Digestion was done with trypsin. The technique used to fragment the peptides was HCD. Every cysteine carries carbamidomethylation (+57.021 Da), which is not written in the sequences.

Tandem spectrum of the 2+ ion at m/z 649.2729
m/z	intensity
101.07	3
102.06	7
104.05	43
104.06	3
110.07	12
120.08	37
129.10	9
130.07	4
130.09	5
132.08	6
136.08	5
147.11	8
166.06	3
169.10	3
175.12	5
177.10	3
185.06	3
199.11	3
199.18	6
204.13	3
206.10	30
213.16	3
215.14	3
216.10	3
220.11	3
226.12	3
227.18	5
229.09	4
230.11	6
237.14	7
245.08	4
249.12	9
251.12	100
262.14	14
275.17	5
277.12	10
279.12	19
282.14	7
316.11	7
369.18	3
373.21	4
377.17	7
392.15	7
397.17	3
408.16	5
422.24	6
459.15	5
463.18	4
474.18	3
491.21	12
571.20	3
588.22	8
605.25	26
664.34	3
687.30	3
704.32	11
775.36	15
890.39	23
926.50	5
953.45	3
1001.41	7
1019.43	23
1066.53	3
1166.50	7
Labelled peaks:
m/z 147.11: y1+
m/z 262.14: y2+
m/z 377.17: y3+
m/z 491.21: y4+
m/z 605.25: y5+
m/z 704.32: y6+
m/z 775.36: y7+
m/z 890.39: y8+
m/z 1019.43: y9+
m/z 1166.50: y10+
m/z 279.12: b2+
m/z 408.16: b3+
m/z 129.10: y1-H2O+
m/z 130.09: y1-NH3+
m/z 474.18: y4-NH3+
m/z 588.22: y5-NH3+
m/z 687.30: y6-NH3+
m/z 251.12: a2+
m/z 229.09: int. NN
m/z 245.08: int. ED
m/z 249.12: int. FE-CO
m/z 277.12: int. FE
m/z 316.11: int. EDA
m/z 392.15: int. FED
m/z 459.15: int. NNDD
m/z 463.18: int. FEDA
m/z 102.06: imm. E
m/z 104.05: imm. M
m/z 120.08: imm. F
Putative peptide: MFEDAVNNDDK
Conf.: 0.99
PTMs: none | Formula: C53H80N14O22S | Theoretical neutral mass: 1296.5292 Da | Precursor error: +1.6 ppm | Explained intensity: 72% | Bond coverage: 10 of 10 | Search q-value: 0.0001 | Precursor neutral mass: 1296.531 Da | Order taken from the database: none